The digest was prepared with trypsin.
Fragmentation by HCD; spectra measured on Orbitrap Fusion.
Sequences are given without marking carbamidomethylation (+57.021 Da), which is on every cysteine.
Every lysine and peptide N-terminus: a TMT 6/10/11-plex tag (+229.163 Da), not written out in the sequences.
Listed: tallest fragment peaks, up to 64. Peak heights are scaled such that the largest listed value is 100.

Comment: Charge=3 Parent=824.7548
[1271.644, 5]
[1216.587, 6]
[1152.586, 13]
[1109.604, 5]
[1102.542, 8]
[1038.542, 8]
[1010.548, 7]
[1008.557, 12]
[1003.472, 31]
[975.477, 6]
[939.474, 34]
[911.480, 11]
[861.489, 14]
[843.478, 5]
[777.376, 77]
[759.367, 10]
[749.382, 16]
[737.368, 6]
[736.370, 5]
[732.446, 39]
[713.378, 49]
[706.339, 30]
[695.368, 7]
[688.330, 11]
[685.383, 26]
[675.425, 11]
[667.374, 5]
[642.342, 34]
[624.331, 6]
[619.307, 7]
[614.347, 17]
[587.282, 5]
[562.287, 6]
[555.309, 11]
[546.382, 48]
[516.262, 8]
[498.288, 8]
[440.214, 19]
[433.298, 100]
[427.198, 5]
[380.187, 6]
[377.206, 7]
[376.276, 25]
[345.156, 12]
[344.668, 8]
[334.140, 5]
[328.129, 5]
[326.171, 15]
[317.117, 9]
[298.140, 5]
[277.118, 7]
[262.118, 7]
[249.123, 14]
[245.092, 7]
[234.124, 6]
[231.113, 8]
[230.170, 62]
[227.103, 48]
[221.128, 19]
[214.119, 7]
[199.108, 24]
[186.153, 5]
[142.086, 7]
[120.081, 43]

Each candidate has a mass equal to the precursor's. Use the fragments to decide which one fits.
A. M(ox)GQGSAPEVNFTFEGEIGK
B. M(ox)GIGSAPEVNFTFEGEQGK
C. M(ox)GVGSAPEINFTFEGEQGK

Select A (M(ox)GQGSAPEVNFTFEGEIGK). b and y ions matched: 17 for A, 4 for B and 4 for C.

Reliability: 0.99
Identified fragments:
  376.276 y1
  433.298 y2
  546.382 y3
  675.425 y4
  732.446 y5
  861.489 y6
  1008.557 y7
  1109.604 y8
  555.309 y8++
  377.206 b1
  562.287 b3
  619.307 b4
  706.339 b5
  777.376 b6
  1003.472 b8
  1102.542 b9
  1216.587 b10
  843.478 y6-H2O
  498.288 b3-CH4SO
  642.342 b5-CH4SO
  688.330 b5-H2O
  713.378 b6-CH4SO
  759.367 b6-H2O
  939.474 b8-CH4SO
  1038.542 b9-CH4SO
  1152.586 b10-CH4SO
  749.382 a6
  975.477 a8
  199.108 int(PE-CO)
  214.119 int(VN)
  221.128 int(FT-CO)
  227.103 int(PE)
  231.113 int(FT-H2O)
  234.124 int(NF-CO)
  249.123 int(FT)
  262.118 int(NF)
  277.118 int(FE)
  298.140 int(APE)
  326.171 int(PEV)
  334.140 int(FEG)
  440.214 int(PEVN)
  587.282 int(PEVNF)
  120.081 Imm-F
  230.170 tag ion